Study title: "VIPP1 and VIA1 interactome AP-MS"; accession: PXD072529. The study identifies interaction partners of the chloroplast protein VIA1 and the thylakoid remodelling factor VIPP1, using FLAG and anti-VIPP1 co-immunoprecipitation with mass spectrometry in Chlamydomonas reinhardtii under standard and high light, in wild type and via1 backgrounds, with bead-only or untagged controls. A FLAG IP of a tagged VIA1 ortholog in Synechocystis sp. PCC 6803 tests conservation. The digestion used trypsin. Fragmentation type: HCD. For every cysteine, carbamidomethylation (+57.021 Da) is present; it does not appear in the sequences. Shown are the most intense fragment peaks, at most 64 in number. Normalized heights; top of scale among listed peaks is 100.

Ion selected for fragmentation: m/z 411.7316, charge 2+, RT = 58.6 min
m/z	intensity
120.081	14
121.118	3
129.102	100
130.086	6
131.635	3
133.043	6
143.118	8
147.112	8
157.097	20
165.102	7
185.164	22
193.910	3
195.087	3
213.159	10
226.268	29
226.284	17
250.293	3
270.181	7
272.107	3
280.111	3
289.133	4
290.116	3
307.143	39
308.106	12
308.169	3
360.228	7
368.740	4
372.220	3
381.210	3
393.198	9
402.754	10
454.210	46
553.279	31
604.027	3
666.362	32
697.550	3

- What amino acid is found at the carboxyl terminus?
  It is lysine (K).

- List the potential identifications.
  GVLVFCK
Match confidence: 99%

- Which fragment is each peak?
  120.081 -> F immonium, 129.102 -> a2, 130.086 -> y1-NH3, 133.043 -> C(cam) immonium, 147.112 -> y1, 157.097 -> b2, 185.164 -> int VL-CO, 213.159 -> int VL, 270.181 -> b3, 280.111 -> int FC-CO, 289.133 -> y2-H2O, 290.116 -> y2-NH3, 307.143 -> y2, 308.106 -> int FC, 360.228 -> int LVF, 454.210 -> y3, 553.279 -> y4, 666.362 -> y5

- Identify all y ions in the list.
  y1, y2, y3, y4 and y5.

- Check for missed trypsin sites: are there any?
  Missed cleavages: none.

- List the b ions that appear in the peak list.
  b2 and b3.